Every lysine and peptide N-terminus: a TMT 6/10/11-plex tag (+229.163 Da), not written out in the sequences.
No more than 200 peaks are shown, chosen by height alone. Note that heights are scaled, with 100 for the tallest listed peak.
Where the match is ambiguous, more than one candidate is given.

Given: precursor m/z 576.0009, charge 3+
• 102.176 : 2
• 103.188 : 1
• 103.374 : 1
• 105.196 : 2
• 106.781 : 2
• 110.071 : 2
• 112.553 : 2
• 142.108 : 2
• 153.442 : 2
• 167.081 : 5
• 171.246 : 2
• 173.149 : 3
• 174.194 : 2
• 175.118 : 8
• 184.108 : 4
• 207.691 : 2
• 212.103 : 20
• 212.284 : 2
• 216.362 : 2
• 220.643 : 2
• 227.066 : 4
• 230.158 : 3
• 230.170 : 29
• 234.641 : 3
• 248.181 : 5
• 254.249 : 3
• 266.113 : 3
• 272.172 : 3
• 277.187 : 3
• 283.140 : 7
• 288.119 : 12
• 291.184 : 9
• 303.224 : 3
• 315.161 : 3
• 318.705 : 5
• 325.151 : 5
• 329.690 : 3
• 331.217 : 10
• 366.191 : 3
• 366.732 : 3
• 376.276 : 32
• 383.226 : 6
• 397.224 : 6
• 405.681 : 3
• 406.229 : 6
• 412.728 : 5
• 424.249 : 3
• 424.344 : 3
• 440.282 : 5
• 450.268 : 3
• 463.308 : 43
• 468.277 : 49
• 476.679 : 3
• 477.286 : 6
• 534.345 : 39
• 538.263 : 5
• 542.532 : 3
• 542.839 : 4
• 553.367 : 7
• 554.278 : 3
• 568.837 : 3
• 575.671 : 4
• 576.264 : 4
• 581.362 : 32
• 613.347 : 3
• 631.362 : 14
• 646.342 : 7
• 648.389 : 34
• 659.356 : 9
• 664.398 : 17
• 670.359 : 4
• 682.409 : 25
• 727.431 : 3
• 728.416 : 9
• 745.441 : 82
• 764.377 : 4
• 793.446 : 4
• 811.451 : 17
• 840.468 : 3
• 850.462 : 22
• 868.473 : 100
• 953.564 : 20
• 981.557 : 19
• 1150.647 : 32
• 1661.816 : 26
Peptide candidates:
- THLTEGLPNASK [99%]
Monoisotopic mass: 1724.9827 Da; Error: -1.0 ppm; Backbone bonds with an ion: 11 of 11; Order not fixed by the main ion series: none
Assignments:
376.276	y1+
463.308	y2+
534.345	y3+
648.389	y4+
745.441	y5+
331.217	b1+
468.277	b2+
234.641	b2++
581.362	b3+
291.184	b3++
682.409	b4+
811.451	b5+
406.229	b5++
868.473	b6+
981.557	b7+
631.362	y4-NH3+
727.431	y5-H2O+
728.416	y5-NH3+
450.268	b2-H2O+
664.398	b4-H2O+
793.446	b5-H2O+
397.224	b5-H2O++
850.462	b6-H2O+
303.224	a1+
440.282	a2+
553.367	a3+
953.564	a7+
184.108	int PN-CO
212.103	int PN
283.140	int PNA
288.119	int TEG
110.071	imm. H
230.170	tag ion

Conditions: The origin of the sample is Canis lupus familiaris. Recorded for this sample: strain: MDCK-II. The protease used was trypsin. Measured on Orbitrap Fusion Lumos.